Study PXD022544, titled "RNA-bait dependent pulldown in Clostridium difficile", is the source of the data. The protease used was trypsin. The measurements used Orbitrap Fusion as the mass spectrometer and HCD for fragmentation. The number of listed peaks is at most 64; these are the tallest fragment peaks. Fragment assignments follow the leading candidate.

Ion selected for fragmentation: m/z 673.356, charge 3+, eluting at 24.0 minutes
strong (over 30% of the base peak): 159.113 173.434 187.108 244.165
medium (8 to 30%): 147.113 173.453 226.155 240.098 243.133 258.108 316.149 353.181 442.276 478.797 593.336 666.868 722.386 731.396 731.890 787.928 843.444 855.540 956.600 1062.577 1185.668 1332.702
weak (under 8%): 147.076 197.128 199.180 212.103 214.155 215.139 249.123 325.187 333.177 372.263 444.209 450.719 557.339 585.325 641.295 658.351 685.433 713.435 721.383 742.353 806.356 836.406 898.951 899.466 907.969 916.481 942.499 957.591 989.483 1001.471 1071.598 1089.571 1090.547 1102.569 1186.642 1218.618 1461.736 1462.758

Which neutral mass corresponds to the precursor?
2017.046 Da, where the mass equals 3 times (m/z − 1.00728).

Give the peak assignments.
147.113 y1, 244.165 y2, 372.263 y3, 557.339 y5, 685.433 y6, 855.540 y8, 956.600 y9, 478.797 y9²⁺, 1071.598 y10, 1185.668 y11, 593.336 y11²⁺, 1332.702 y12, 666.868 y12²⁺, 731.396 y13²⁺, 787.928 y14²⁺, 916.481 y16²⁺, 187.108 b2, 316.149 b3, 444.209 b4, 1461.736 b13, 226.155 y2-H2O, 658.351 y12-NH3²⁺, 722.386 y13-H2O²⁺, 843.444 y15-NH3²⁺, 907.969 y16-NH3²⁺, 159.113 a2, 215.139 IE-CO internal, 240.098 EQ-H2O internal, 243.133 IE internal, 258.108 EQ internal, 442.276 KNAK internal, 731.890 y13²⁺ iso1

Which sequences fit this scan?
  SVEQIEFNDTGLKNAKPK 99%